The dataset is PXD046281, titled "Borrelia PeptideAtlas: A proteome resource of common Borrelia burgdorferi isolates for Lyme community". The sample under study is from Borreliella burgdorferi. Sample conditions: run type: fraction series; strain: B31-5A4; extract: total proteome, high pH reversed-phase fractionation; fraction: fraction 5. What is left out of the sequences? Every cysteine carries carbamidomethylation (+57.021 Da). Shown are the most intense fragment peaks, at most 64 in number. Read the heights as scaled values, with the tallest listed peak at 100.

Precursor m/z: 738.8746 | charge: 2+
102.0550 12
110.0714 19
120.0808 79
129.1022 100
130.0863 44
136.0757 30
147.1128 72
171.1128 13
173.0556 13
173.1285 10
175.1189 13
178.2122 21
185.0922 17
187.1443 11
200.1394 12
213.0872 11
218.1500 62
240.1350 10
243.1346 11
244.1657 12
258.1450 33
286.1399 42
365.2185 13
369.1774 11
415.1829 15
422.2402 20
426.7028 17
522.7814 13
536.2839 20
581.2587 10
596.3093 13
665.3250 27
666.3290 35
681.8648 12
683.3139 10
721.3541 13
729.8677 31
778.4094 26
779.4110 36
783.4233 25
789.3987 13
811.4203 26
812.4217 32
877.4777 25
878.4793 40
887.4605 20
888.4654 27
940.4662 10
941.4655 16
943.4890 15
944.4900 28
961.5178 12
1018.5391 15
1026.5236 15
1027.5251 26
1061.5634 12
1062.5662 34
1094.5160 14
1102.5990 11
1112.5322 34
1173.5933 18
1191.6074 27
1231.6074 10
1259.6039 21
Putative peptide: unidentified
Precursor neutral mass: 1475.735 Da